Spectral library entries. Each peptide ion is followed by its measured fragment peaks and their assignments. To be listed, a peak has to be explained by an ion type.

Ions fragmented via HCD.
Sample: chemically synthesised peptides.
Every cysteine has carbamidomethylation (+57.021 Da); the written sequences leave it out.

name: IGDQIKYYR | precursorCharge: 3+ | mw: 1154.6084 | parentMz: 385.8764
m/e | norm. int. | Ion
:-: | :-: | :-:
173.0556 | 1 | int(GD)
175.1189 | 2 | y1+
244.0926 | 1 | int(DQ)
301.1140 | 9 | int(GDQ)
338.1821 | 2 | y2+
414.1979 | 2 | b4+
427.2324 | 6 | y6-NH3++
435.7449 | 4 | y6++
493.2586 | 7 | y7++
501.2453 | 10 | y3+
512.7643 | 2 | y8-H2O++
513.2584 | 3 | y8-NH3++
521.7690 | 100 | y8++
629.3401 | 12 | y4+
742.4245 | 6 | y5+
Confidence in the match: very high, 99%

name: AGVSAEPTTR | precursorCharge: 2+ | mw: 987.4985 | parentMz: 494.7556
m/e | norm. int. | Ion
:-: | :-: | :-:
129.0658 | 2 | b2+
129.1020 | 2 | int(GV-CO)
131.0813 | 1 | int(SA-CO)
157.0966 | 2 | int(GV)
159.0760 | 3 | int(SA)
159.1127 | 2 | int(VS-CO)
175.1191 | 2 | y1+
187.1073 | 5 | int(VS)
201.0865 | 1 | int(AE)
228.1337 | 14 | b3+
244.1288 | 3 | int(GVS)
287.1707 | 2 | a4+
288.1178 | 3 | int(SAE)
297.1551 | 6 | b4-H2O+
315.1654 | 8 | b4+
358.2078 | 3 | a5+
368.1927 | 4 | b5-H2O+
377.2153 | 1 | y3+
381.1923 | 3 | y7++
386.2020 | 3 | b5+
387.1862 | 1 | int(VSAE)
421.7213 | 2 | y8-H2O++
430.7267 | 6 | y8++
450.2309 | 3 | y9-H2O++
457.2404 | 2 | y4-NH3+
474.2660 | 58 | y4+
485.7506 | 9 | precursor-H2O++
497.2342 | 3 | b6-H2O+
515.2448 | 4 | b6+
585.2966 | 2 | y5-H2O+
603.3083 | 30 | y5+
674.3452 | 38 | y6+
743.3649 | 4 | y7-H2O+
761.3771 | 100 | y7+
860.4448 | 3 | y8+
917.4650 | 2 | y9+
Confidence in the match: very high, 99%